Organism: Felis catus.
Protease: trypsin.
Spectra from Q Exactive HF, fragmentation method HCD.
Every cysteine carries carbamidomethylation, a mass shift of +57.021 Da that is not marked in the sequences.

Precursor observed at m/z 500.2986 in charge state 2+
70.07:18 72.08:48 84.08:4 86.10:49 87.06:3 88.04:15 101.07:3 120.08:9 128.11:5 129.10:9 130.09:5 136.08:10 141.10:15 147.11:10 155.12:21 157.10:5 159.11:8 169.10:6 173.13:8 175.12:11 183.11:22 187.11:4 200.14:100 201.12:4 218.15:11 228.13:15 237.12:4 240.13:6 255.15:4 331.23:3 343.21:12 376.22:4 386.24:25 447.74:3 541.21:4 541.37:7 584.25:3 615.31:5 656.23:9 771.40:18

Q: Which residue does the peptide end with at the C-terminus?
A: K (lysine).

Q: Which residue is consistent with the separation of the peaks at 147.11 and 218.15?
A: Spacing 71.04 -> alanine (A), residue mass 71.04.

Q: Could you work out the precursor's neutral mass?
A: 998.583 Da, i.e. (m/z − 1.00728) × 2.

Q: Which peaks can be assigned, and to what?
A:
m/z 147.11: y1+
m/z 218.15: y2+
m/z 331.23: y3+
m/z 541.37: y5+
m/z 187.11: b2+
m/z 129.10: y1-H2O+
m/z 130.09: y1-NH3+
m/z 200.14: y2-H2O+
m/z 201.12: y2-NH3+
m/z 169.10: b2-H2O+
m/z 159.11: a2+
m/z 70.07: imm P
m/z 72.08: imm V
m/z 84.08: imm K-NH3
m/z 86.10: imm L/I
m/z 101.07: imm Q

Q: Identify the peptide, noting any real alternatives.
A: VSGSQPILAK
ID confidence: 0.99

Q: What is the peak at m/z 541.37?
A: It is y5+ at m/z 541.37: the last 5 residues (PILAK), charge 1+.